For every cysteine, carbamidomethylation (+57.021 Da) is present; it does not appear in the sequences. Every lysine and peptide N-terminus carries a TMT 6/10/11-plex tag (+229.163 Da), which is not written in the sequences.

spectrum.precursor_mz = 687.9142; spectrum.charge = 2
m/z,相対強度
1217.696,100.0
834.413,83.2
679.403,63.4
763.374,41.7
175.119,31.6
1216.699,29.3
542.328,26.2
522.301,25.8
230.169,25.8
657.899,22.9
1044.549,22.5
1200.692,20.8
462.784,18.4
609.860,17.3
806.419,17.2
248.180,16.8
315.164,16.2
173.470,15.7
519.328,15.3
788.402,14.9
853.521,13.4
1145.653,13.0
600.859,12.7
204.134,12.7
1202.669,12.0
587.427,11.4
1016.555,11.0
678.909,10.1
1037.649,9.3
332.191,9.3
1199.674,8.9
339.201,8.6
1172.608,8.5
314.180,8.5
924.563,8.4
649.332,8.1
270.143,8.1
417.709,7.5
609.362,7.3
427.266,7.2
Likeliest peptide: KHEAIYR [98%]
Modifications: only the fixed ones | Calculated monoisotopic mass: 1373.8185 Da | Precursor error: -3.4 ppm | Bond coverage: 5 of 6 | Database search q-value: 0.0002 | Source protein: phosphoserine phosphatase (CTHT_0012220, G0S137) | Protein positions: 238-244 | Species: Chaetomium thermophilum | Observed mass: 1373.814 Da | Residues the ladder does not order: H2-E3
Fragment matches: 175.119: y1; 230.169: whole tag; 462.784: b4++; 519.328: b5++; 522.301: y4; 587.427: b1; 600.859: b6++; 678.909: prec-H2O++; 679.403: prec-NH3++; 788.402: y6; 853.521: b3; 924.563: b4; 1037.649: b5

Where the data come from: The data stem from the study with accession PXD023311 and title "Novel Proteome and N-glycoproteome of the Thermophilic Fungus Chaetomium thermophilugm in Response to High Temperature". The sample derives from Thermochaetoides thermophila. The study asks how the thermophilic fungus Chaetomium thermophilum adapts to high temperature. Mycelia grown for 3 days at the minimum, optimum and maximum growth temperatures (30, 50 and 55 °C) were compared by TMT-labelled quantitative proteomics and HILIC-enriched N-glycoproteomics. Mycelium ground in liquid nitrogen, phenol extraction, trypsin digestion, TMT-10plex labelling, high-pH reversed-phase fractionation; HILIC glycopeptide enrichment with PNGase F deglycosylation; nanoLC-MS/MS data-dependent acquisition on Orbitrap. Sample conditions: strain: CGMCC 3.17990; material: mycelium; medium: CCM medium; time: 3 days growth; temperature: 30, 50 and 55 °C mixed in one TMT set; fraction: 14. Digestion: trypsin. MS2 spectra: HCD, acquired on Q Exactive Plus.